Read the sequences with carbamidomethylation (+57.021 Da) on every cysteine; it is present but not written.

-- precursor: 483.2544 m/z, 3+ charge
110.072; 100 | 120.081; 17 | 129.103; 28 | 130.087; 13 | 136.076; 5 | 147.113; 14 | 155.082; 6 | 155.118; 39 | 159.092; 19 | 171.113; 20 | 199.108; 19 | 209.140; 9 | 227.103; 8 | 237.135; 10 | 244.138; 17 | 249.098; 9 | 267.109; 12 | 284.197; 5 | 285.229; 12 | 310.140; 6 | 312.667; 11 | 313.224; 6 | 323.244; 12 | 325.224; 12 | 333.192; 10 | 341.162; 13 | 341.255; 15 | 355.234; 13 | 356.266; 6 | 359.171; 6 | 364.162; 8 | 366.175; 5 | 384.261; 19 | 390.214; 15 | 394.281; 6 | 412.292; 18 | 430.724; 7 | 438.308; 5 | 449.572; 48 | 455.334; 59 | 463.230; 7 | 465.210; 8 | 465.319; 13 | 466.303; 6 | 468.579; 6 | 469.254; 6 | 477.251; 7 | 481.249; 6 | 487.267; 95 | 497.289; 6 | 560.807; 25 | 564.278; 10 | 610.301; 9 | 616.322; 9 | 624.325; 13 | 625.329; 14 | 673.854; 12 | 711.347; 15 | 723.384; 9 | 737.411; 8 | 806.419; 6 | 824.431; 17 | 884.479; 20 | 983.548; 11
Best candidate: TPEHVFIHPGWK
Conf.: near certain, 99%
Lower-ranked matches: none
Molecular formula: C70H98N18O16
Monoisotopic mass: 1446.7408 Da
Precursor mass error: +0.4 ppm
Explained intensity: 73%
Bond coverage: 11 of 11
From protein: Complement C1s subcomponent (C1S, P09871)
Protein positions: 504-515
Taxon: Homo sapiens
Order not fixed by the main ion series: none
Assignments:
110.072; 100 H immonium | 120.081; 17 F immonium | 129.103; 28 y1-H2O+ | 130.087; 13 y1-NH3+ | 136.076; 5 unknown | 147.113; 14 y1+ | 155.082; 6 internal-PG | 155.118; 39 unknown | 159.092; 19 W immonium | 171.113; 20 a2+ | 199.108; 19 b2+ | 209.140; 9 internal-HV-CO | 227.103; 8 internal-PE | 237.135; 10 internal-HV | 244.138; 17 y4++ | 249.098; 9 internal-EH-H2O | 267.109; 12 internal-EH | 284.197; 5 unknown | 285.229; 12 unknown | 310.140; 6 b3-H2O+ | 312.667; 11 y5++ | 313.224; 6 unknown | 323.244; 12 unknown | 325.224; 12 unknown | 333.192; 10 y2+ | 341.162; 13 internal-PGW | 341.255; 15 unknown | 355.234; 13 unknown | 356.266; 6 unknown | 359.171; 6 unknown | 364.162; 8 internal-PEH | 366.175; 5 internal-EHV | 384.261; 19 unknown | 390.214; 15 y3+ | 394.281; 6 unknown | 412.292; 18 unknown | 430.724; 7 unknown | 438.308; 5 unknown | 449.572; 48 y11+++ | 455.334; 59 unknown | 463.230; 7 internal-PEHV | 465.210; 8 b4+ | 465.319; 13 unknown | 466.303; 6 unknown | 468.579; 6 unknown | 469.254; 6 y4-H2O+ | 477.251; 7 precursor-H2O+++ | 481.249; 6 b8++ | 487.267; 95 y4+ | 497.289; 6 internal-HVFI | 560.807; 25 y9++ | 564.278; 10 b5+ | 610.301; 9 internal-PEHVF | 616.322; 9 y10-H2O++ | 624.325; 13 y5+ | 625.329; 14 y10++ | 673.854; 12 y11++ | 711.347; 15 b6+ | 723.384; 9 internal-PEHVFI | 737.411; 8 y6+ | 806.419; 6 b7-H2O+ | 824.431; 17 b7+ | 884.479; 20 y7+ | 983.548; 11 y8+

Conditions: The sample is from Homo sapiens. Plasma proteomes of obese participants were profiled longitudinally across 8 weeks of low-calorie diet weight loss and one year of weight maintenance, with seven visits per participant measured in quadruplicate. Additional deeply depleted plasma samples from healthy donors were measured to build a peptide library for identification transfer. The technique used to fragment the peptides was HCD.